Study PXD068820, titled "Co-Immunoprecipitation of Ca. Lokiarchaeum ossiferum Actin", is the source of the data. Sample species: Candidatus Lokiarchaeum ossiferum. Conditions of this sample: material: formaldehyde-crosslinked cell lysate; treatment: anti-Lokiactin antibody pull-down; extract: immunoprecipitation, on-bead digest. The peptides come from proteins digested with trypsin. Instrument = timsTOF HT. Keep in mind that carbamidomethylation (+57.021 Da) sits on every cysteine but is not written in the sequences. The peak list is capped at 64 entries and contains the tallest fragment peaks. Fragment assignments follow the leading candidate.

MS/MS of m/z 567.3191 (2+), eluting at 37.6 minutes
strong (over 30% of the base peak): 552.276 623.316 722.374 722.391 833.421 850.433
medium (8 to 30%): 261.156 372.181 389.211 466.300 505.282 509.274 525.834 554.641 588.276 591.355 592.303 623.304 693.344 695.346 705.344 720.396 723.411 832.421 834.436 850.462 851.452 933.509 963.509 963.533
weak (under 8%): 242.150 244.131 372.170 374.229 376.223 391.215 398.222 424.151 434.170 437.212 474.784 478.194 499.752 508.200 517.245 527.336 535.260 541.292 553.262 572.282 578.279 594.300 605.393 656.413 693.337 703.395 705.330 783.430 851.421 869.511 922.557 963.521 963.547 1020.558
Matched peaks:
y2	261.156
y3	389.211
y4	552.276
y5	623.316
y6	722.391
y7	850.433
y8	963.521
y2-NH3	244.131
y3-NH3	372.181
y4-NH3	535.260
y6-NH3	705.344
y7-NH3	833.421
int. LQ	242.150
Candidate: GLLQVAYQNK, probability 99%
Monoisotopic mass: 1132.6241 Da; Error: -0.4 ppm; Backbone bonds with an ion: 7 of 9; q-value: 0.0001; Protein: Deoxyhypusine synthase (NEF87_002060, A0ABY6HQJ6); Location: 179-188; Taxon: Candidatus Lokiarchaeum; Observed mass: 1132.624 Da